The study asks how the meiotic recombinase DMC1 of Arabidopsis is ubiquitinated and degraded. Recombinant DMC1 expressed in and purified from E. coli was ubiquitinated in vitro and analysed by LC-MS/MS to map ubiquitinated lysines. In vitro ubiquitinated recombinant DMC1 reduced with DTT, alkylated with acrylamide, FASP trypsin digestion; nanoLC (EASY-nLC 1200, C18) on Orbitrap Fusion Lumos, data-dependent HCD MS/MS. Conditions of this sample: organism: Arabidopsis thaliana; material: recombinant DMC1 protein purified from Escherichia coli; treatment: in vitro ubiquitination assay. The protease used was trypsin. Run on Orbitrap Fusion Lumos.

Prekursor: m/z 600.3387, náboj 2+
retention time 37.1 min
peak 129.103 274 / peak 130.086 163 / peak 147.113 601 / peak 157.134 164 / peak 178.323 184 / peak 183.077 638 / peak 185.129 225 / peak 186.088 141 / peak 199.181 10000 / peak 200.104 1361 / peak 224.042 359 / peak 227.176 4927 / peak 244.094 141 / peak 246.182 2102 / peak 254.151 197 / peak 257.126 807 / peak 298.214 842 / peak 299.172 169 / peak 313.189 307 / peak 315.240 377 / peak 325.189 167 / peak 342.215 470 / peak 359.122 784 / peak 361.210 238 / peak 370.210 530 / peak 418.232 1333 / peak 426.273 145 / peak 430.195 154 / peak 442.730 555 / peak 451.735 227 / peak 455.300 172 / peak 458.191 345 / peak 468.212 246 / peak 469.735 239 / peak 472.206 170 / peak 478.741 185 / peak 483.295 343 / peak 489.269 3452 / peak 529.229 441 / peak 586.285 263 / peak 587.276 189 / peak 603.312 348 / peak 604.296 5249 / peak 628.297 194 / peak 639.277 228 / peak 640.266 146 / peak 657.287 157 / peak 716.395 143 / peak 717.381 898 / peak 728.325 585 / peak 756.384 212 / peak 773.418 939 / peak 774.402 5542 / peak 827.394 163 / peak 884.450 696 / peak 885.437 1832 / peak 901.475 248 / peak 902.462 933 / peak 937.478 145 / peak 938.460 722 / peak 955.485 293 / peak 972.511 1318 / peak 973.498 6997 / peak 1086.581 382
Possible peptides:
1. LIAQGIN[Deamidated]AGDVK, probability 0.99
Modifications: deamidation on N7 | Matched intensity: 85% | Backbone bonds with an ion: 11 of 11 | Stretches of unproven order: none
Explained peaks:
129.103,y1-H2O
130.086,y1-NH3
147.113,y1
157.134,int(IA-CO)
185.129,int(IA)
186.088,int(QG)
199.181,a2
200.104,int(AQ)
227.176,b2
244.094,int(N[Deamidated]AG)
246.182,y2
257.126,int(AQG)
298.214,b3
299.172,int(QGI)
313.189,int(IAQ)
359.122,int(N[Deamidated]AGD)
361.210,y3
370.210,int(IAQG)
418.232,y4
426.273,b4
442.730,y9-H2O²⁺
451.735,y9²⁺
455.300,a5
478.741,y10-NH3²⁺
483.295,b5
489.269,y5
586.285,y6-H2O
604.296,y6
717.381,y7
756.384,y8-H2O
774.402,y8
884.450,y9-H2O
885.437,y9-NH3
902.462,y9
955.485,y10-H2O
973.498,y10
1086.581,y11